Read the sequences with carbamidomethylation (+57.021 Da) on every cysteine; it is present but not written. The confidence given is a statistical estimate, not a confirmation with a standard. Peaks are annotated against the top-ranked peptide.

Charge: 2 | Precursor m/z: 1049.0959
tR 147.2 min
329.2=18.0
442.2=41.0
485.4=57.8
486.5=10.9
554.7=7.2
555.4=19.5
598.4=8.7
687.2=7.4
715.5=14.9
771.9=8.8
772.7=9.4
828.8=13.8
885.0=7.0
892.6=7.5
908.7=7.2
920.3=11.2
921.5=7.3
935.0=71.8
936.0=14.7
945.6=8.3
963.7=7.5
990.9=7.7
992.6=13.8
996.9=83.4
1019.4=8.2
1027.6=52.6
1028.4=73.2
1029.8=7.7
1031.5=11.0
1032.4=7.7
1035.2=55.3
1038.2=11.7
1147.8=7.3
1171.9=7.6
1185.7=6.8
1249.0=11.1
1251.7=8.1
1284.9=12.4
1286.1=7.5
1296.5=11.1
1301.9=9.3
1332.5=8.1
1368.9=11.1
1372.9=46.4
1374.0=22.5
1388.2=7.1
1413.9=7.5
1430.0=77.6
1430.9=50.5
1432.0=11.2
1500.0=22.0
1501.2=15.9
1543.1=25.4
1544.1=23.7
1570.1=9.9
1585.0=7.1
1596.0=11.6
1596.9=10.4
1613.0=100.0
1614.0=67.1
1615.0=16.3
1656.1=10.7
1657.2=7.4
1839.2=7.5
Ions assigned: y4 at 485.4, y5 at 598.4, y7 at 892.6, y9 at 1147.8, y11 at 1372.9, y11(2+) at 687.2, y12 at 1430.0, y12(2+) at 715.5, y13 at 1543.1, y14 at 1656.1, y14(2+) at 828.8, y15(2+) at 885.0, y16(2+) at 935.0, y17(2+) at 992.6, b3 at 329.2, b4 at 442.2, b5 at 555.4, b12 at 1368.9, b13 at 1500.0, b14 at 1613.0, b14-17 at 1596.0, a14 at 1585.0, b10-18 or y8-17 at 1031.5, y4 M+1 at 486.5, y11 M+1 at 1374.0, y12 M+1 at 1430.9, y13 M+1 at 1544.1, b14-17 M+1 at 1596.9, b14 M+1 at 1614.0, y14 M+1 at 1657.2
Plausible peptides:
#1 [Carbamyl]-ADVLLLGPQVRYMLPQLK - 90%
Monoisotopic mass: 2096.1816 Da
Matched intensity: 60%
Organism: Bacillus subtilis
Measured neutral mass: 2096.177 Da

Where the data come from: Species: Bacillus subtilis subsp. subtilis str. 168. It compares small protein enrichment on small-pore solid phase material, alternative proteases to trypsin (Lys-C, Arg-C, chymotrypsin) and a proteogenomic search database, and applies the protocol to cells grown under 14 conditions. Experimental condition: strain: 168 trp+; material: cells; extract: Lys-C digest; method: LTQ Orbitrap Elite, CID. Digestion protease: trypsin. Acquired with CID fragmentation. Fragment m/z values are accurate only to about 0.5.